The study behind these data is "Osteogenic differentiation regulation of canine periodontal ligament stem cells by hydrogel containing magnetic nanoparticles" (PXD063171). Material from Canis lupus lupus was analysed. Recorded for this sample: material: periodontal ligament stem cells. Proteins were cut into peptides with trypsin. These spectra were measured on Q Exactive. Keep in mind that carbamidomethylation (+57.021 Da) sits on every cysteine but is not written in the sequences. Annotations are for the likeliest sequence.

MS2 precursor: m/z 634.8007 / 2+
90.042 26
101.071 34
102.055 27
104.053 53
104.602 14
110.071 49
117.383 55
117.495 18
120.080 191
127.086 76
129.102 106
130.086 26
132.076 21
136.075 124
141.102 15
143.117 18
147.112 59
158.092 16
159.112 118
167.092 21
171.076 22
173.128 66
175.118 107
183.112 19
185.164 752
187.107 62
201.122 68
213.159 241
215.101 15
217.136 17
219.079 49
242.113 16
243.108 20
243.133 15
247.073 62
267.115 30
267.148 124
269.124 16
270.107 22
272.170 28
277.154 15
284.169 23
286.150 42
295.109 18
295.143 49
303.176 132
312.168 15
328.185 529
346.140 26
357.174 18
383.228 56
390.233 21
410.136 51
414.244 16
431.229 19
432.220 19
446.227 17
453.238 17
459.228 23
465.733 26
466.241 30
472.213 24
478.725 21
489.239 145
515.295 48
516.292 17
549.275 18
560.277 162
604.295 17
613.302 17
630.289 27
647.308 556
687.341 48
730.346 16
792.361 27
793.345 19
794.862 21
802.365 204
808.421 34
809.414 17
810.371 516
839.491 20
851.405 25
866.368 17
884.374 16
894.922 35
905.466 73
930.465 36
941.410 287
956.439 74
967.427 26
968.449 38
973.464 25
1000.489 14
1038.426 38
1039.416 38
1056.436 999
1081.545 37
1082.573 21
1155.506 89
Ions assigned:
| m/z | ion |
|---|---|
| 175.118 | y1 |
| 303.176 | y2 |
| 432.220 | y3 |
| 489.239 | y4 |
| 560.277 | y5 |
| 647.308 | y6 |
| 810.371 | y7 |
| 941.410 | y8 |
| 1056.436 | y9 |
| 1155.506 | y10 |
| 213.159 | b2 |
| 328.185 | b3 |
| 459.228 | b4 |
| 158.092 | y1-NH3 |
| 286.150 | y2-NH3 |
| 472.213 | y4-NH3 |
| 792.361 | y7-H2O |
| 793.345 | y7-NH3 |
| 1038.426 | y9-H2O |
| 1039.416 | y9-NH3 |
| 185.164 | a2 |
| 431.229 | a4 |
| 187.107 | int(VD-CO) |
| 215.101 | int(VD) |
| 219.079 | int(DM-CO) |
| 247.073 | int(DM) |
| 267.115 | int(MY-CO) |
| 295.109 | int(MY) |
| 346.140 | int(VDM) |
| 410.136 | int(DMY) |
| 101.071 | immonium Q |
| 102.055 | immonium E |
| 104.053 | immonium M |
| 136.075 | immonium Y |
Peptide: LVDMYSAGEQR [high, 99%]
Modified residues: none
Chemical formula: C53H85N15O19S
Bond coverage: 10 of 10
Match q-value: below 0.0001
From protein: Matrix remodeling-associated protein 8 (MXRA8, A0A8P0NKC9)
Organism: Canis lupus